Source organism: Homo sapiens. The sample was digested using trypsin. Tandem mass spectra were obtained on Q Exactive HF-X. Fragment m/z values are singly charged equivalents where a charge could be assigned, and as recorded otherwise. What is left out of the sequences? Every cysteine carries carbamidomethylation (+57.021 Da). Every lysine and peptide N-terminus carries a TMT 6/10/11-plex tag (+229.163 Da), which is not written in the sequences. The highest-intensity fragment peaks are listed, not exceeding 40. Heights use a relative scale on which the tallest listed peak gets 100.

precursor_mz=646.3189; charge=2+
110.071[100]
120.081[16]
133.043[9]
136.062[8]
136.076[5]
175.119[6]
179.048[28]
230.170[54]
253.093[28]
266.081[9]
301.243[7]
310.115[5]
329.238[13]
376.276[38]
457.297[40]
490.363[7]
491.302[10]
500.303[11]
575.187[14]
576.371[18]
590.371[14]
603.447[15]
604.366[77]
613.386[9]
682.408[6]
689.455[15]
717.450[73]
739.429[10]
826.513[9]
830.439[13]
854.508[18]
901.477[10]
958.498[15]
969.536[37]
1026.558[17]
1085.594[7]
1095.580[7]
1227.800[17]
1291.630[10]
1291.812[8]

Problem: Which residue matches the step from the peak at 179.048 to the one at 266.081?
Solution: A residue mass of 87.032, that of serine (S), matches the observed gap of 87.033.

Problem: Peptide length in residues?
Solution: 9 amino acid residues.

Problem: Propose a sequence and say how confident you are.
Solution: VQFLHDGSC, 0.99

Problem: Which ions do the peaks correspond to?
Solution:
179.048	y1
266.081	y2
575.187	y5
329.238	b1
457.297	b2
604.366	b3
717.450	b4
854.508	b5
969.536	b6
1026.558	b7
1095.580	b8-H2O
301.243	a1
576.371	a3
689.455	a4
826.513	a5
1291.630	p
253.093	internal-HD
310.115	internal-HDG
110.071	imm H
120.081	imm F
133.043	imm C(cam)
230.170	cleaved tag